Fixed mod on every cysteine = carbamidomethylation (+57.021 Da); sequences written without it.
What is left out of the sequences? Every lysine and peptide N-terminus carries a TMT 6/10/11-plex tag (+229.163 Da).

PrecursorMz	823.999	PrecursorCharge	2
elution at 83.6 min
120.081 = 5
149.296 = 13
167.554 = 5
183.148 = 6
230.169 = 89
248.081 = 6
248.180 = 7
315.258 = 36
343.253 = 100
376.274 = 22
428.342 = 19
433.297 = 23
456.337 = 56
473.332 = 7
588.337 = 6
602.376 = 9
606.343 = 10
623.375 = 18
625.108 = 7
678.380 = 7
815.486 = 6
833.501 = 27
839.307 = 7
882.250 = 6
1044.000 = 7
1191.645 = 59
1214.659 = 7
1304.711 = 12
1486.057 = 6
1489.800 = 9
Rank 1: LLPSSSPLW(kyn)GK
How sure: probable, 90%
Other candidates: none
Mods: oxidation to kynurenine on W9 | Calculated mass: 1645.9809 Da | Bond coverage: 6 of 10 | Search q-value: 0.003 | Protein match: Nucleolar complex protein 2 homolog (Noc2l, Q9WV70) | Position in protein: 236-246 | Organism: Mus musculus | Observed mass: 1645.983 Da
Identified fragments:
y1	376.274
y2	433.297
y3	623.375
y5	833.501
y9	1191.645
b1	343.253
b2	456.337
y3-17	606.343
a1	315.258
a2	428.342
parent-17(2+)	815.486
tag ion	230.169

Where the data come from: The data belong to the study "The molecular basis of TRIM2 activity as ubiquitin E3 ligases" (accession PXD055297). The study's record names Homo sapiens and Mus musculus. Sample conditions: method: TMT isobaric labelling, high pH reversed-phase fractionation, nanoLC-MS/MS DDA; fraction: fraction 7. The digesting enzyme was trypsin. Fragmentation mode: HCD.